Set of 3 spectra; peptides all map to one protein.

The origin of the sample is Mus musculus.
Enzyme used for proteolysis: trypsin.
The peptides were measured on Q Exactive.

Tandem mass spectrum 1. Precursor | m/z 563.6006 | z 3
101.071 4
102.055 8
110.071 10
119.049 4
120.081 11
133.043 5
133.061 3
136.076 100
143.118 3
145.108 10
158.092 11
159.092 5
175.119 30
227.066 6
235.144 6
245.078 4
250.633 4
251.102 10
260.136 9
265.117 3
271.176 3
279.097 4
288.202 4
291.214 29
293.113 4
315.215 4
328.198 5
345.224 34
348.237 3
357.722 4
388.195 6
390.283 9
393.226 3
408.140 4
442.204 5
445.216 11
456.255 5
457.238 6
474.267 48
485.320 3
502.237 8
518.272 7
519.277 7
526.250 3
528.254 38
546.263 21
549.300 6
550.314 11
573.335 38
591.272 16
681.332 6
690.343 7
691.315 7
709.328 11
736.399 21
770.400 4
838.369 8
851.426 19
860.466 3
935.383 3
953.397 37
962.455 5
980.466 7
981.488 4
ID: [+144.1021]-DQGTYEDYVEGLR
Confidence in the match: 99%
Fragment matches:
ion	m/z
y1	175.119
y2	288.202
y3	345.224
y4	474.267
y5	573.335
y6	736.399
y7	851.426
y8	980.466
b1	260.136
b2	388.195
b3	445.216
b4	546.263
b5	709.328
b6	838.369
b7	953.397
y1-NH3	158.092
y2-NH3	271.176
y3-NH3	328.198
y4-H2O	456.255
y4-NH3	457.238
y8-H2O	962.455
b4-H2O	528.254
b5-H2O	691.315
b7-H2O	935.383
a4	518.272
a5	681.332
ED-H2O internal	227.066
ED internal	245.078
DY-CO internal	251.102
TY internal	265.117
DY internal	279.097
YE internal	293.113
YED internal	408.140
Q immonium	101.071
E immonium	102.055
Y immonium	136.076
intact tag	145.108

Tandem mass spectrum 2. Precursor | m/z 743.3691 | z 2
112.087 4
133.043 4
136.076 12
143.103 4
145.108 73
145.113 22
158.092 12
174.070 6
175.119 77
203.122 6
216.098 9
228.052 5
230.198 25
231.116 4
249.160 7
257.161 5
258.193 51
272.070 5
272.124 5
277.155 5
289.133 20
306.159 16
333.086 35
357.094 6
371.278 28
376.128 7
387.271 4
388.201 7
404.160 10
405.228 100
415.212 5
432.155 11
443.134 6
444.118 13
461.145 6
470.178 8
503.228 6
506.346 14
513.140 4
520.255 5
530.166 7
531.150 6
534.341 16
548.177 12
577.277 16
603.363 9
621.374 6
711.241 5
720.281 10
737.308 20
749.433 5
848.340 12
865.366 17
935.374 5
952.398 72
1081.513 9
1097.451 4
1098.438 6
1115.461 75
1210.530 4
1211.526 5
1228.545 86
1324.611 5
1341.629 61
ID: [+144.1021]-ILYSQC[+57.0215]GDVMR
Confidence in the match: 99%
Fragment matches:
ion	m/z
y1	175.119
y2	306.159
y3	405.228
y4	520.255
y5	577.277
y6	737.308
y7	865.366
y8	952.398
y9	1115.461
y10	1228.545
b1	258.193
b2	371.278
b3	534.341
b4	621.374
b5	749.433
b8	1081.513
y1-NH3	158.092
y2-NH3	289.133
y3-NH3	388.201
y4-NH3	503.228
y6-NH3	720.281
y7-NH3	848.340
y8-NH3	935.374
y9-H2O	1097.451
y9-NH3	1098.438
y10-H2O	1210.530
y10-NH3	1211.526
b4-H2O	603.363
a1	230.198
a3	506.346
VM-CO internal	203.122
SQ internal	216.098
VM internal	231.116
LY-CO internal	249.160
GDV internal	272.124
LY internal	277.155
C[+57.0215]GD internal	333.086
SQC[+57.0215] internal	376.128
C[+57.0215]GDV internal	432.155
QC[+57.0215]GD internal	461.145
R-NH3 immonium	112.087
C(cam) immonium	133.043
Y immonium	136.076
intact tag	145.108

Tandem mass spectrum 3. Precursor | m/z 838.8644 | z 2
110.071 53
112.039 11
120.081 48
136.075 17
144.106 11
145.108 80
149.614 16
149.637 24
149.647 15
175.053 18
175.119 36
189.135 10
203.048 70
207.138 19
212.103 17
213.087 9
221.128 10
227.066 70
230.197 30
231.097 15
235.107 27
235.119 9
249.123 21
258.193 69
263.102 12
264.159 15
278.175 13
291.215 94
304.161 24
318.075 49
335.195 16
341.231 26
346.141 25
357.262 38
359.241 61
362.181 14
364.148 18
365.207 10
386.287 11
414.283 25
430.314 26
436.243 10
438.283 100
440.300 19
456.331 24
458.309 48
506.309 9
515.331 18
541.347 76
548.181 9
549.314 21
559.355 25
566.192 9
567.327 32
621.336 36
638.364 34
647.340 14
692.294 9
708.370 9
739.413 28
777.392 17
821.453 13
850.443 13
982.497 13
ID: [+42.0106]-C[+57.0215]DFTEDQTAEFK[+144.1021]
Confidence in the match: 99%
Fragment matches:
ion	m/z
y1	291.215
y2	438.283
y3	567.327
y4	638.364
y5	739.413
y7	982.497
b1	203.048
b2	318.075
b4	566.192
y3-H2O	549.314
y4-NH3	621.336
y6-NH3	850.443
b4-H2O	548.181
a1	175.053
DFT-H2O internal	346.141
DFT internal	364.148
F immonium	120.081
intact tag	145.108

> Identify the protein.
Myosin light polypeptide 6 (Myl6, Q60605).

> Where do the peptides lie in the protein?
CDFTEDQTAEFK (2-13), ILYSQCGDVMR (27-37), DQGTYEDYVEGLR (82-94).

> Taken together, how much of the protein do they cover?
36 of 151 amino acid residues (24%).